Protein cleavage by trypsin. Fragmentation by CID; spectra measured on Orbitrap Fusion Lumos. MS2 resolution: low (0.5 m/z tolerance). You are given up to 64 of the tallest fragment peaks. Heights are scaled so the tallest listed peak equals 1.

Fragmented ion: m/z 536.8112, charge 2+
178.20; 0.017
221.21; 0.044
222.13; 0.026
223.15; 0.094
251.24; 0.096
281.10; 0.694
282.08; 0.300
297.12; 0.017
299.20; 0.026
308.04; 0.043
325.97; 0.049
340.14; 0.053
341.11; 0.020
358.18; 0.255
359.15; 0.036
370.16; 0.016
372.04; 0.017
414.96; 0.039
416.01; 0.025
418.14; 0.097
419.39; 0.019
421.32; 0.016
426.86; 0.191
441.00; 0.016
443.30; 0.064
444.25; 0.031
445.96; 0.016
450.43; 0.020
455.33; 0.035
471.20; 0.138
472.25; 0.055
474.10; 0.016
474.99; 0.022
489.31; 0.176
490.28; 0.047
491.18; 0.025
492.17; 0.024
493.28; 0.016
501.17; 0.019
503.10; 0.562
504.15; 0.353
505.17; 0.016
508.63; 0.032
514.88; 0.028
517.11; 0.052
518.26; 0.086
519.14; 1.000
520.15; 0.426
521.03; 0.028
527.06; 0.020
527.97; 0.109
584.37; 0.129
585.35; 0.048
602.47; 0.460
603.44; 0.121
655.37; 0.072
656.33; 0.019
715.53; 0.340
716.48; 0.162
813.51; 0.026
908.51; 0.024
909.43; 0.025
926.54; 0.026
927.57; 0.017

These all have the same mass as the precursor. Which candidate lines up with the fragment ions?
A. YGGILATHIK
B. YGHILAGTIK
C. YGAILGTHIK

Option B.

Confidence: 99%
Assigned peaks:
221.21  b2
340.14  b3-H2O
358.18  b3
359.15  b3+i
418.14  y4
426.86  y8²⁺
443.30  a4
455.33  y9²⁺
471.20  b4
489.31  y5
490.28  y5+i
527.97  prec-H2O²⁺
584.37  b5
602.47  y6
603.44  y6+i
655.37  b6
656.33  b6+i
715.53  y7
716.48  y7+i
813.51  b8
908.51  b9-H2O
926.54  b9
927.57  b9+i